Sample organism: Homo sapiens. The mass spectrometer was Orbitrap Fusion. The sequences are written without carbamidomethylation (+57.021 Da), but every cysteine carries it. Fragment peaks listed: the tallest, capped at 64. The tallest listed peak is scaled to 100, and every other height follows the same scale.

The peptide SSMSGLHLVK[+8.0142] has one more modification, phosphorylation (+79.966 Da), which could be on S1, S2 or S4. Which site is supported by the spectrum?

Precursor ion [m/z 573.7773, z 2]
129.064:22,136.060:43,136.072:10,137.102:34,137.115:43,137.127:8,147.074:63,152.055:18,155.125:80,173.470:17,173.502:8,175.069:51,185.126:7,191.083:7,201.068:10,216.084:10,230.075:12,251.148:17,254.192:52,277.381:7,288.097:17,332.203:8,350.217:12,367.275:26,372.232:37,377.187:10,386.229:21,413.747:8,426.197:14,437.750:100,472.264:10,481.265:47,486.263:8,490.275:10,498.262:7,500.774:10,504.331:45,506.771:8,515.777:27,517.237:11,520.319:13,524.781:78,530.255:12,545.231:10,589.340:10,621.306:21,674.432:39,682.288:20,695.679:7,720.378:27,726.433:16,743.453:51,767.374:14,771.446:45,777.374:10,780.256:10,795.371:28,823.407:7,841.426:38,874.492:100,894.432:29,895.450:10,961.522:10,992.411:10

It sits on S4: SSMS[+79.9663]GLHLVK[+8.0142]. The observation of b2 at 175.069 and y7 at 841.426 is consistent with S4 and inconsistent with S2. The ions b2 at 175.069, y9^2 at 530.255 and y7 at 841.426 fit S4 and not S1.

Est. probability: 99%
Annotation:
| m/z | ion |
|---|---|
| 155.125 | y1 +K[+8.0142] |
| 254.192 | y2 +V |
| 367.275 | y3 +L |
| 504.331 | y4 +H |
| 674.432 | y6 +GL |
| 841.426 | y7 +S[+79.9663] |
| 530.255 | y9^2 +SM |
| 175.069 | b2 +SS |
| 780.256 | b7 |
| 992.411 | b9 +LV |
| 137.115 | y1-H2O |
| 743.453 | y7-H3PO4 |
| 372.232 | y7-H3PO4^2 |
| 874.492 | y8-H3PO4 |
| 437.750 | y8-H3PO4^2 |
| 961.522 | y9-H3PO4 |
| 481.265 | y9-H3PO4^2 |
| 288.097 | b3-H2O |
| 545.231 | b6-H3PO4 |
| 682.288 | b7-H3PO4 |
| 795.371 | b8-H3PO4 |
| 894.432 | b9-H3PO4 |
| 147.074 | a2 |
| 524.781 | parent-H3PO4^2 |
| 251.148 | int LH |
| 350.217 | int HLV |
| 895.450 | b9-H3PO4+i |